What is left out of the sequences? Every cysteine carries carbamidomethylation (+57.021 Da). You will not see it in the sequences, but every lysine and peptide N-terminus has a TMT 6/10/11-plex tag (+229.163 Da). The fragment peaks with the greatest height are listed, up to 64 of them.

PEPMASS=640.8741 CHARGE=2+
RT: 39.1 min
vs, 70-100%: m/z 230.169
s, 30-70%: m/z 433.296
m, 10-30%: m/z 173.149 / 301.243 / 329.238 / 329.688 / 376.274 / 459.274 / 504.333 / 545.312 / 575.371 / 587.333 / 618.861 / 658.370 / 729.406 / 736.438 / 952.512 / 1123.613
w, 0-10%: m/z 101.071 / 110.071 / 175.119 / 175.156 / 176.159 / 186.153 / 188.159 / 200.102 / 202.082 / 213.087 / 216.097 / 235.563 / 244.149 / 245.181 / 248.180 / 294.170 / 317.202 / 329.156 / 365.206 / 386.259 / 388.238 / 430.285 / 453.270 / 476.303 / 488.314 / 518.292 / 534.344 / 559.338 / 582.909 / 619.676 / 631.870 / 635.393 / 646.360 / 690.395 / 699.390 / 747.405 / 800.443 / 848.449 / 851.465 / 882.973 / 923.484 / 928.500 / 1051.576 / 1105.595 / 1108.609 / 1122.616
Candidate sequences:
#1 VTDTTTGK (near certain, 99%)
Monoisotopic mass: 1279.7389 Da; Mass error: -4.1 ppm; Share of listed intensity explained: 51%; Bond coverage: 7 of 7; Observed mass: 1279.734 Da
Assigned peaks: {"376.27": "y1", "433.30": "y2", "534.34": "y3", "635.39": "y4", "736.44": "y5", "851.47": "y6", "952.51": "y7", "329.24": "b1", "430.29": "b2", "545.31": "b3", "646.36": "b4", "747.41": "b5", "848.45": "b6", "301.24": "a1", "631.87": "prec-H2O(2+)", "230.17": "intact tag"}

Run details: Sample species: Mus musculus. Recorded for this sample: material: CD4+ T cell blasts; extract: streptavidin affinity purification; mixed: p110δ-AviTag vs control pull-down, unstimulated vs TCR-stimulated. For digestion, trypsin was used. Note that the data were acquired on Q Exactive Plus with HCD fragmentation.